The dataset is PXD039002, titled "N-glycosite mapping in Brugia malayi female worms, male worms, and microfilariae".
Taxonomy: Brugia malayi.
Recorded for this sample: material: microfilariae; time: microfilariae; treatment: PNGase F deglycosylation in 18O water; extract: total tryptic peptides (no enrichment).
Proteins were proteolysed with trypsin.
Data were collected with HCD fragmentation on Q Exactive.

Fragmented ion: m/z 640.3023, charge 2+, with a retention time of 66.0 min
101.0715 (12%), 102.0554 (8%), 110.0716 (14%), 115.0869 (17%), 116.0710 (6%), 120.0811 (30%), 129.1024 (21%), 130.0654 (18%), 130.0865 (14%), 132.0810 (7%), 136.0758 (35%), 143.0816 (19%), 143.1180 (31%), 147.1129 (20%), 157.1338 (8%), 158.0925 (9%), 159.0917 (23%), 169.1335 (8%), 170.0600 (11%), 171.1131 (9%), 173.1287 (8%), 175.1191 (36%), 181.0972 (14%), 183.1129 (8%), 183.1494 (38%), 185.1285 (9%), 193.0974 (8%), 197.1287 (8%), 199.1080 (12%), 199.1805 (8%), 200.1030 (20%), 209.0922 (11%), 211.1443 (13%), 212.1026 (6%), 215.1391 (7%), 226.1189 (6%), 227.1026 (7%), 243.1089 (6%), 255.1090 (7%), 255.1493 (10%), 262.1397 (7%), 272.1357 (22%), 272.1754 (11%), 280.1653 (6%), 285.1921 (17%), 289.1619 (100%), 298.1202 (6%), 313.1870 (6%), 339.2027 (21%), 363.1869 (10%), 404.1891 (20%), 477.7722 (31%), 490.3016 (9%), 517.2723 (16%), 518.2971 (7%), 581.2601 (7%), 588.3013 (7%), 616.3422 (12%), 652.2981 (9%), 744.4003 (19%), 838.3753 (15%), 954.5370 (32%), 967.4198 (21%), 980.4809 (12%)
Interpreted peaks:
- y1, 147.1129
- y2, 262.1397
- y3, 363.1869
- y5, 581.2601
- y6, 652.2981
- y7, 838.3753
- y8, 967.4198
- b2, 143.0816
- b3, 200.1030
- b4, 313.1870
- y1-H2O, 129.1024
- y1-NH3, 130.0865
- y6-CH4SO, 588.3013
- a2, 115.0869
- a4, 285.1921
- imm(E), 102.0554
- imm(W), 159.0917
Putative peptide: AAGIEWAAM[Oxidation]TDK (very strong)
Monoisotopic mass: 1278.5914 Da; Mass error: -1.1 ppm; Matched intensity: 24%; Bond coverage: 9 of 11; Species: Brugia malayi; Order not shown by the fragments: A8-M9